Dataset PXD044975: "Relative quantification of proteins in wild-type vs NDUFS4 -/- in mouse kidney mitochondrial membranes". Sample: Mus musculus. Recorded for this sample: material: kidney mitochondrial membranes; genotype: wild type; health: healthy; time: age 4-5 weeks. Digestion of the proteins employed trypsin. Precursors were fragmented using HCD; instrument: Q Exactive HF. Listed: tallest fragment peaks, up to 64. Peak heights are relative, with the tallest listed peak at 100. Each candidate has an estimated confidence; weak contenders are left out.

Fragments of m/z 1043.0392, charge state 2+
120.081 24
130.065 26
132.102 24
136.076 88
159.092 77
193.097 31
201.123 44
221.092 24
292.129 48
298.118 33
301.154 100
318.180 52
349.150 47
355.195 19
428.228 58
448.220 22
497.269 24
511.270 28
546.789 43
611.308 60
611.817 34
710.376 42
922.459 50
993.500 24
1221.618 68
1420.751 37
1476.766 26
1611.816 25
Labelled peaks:
y1 132.102
y2 318.180
y8 993.500
b6 710.376
b8 922.459
b9++ 511.270
b10++ 546.789
b11 1221.618
b11++ 611.308
b14 1476.766
y3-H2O 428.228
a2 201.123
int(GY-CO) 193.097
int(GY) 221.092
int(YQ) 292.129
int(GYQ) 349.150
int(VGYQ) 448.220
imm(Y) 136.076
imm(W) 159.092
Matches: {"DIPRVEPDVAEVVGYQWL": "90%"}
PTMs: none; Molecular formula: C96H145N23O29; Share of listed intensity explained: 73%; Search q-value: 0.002; Taxon: Mus musculus; Specificity: one end was not made by the enzyme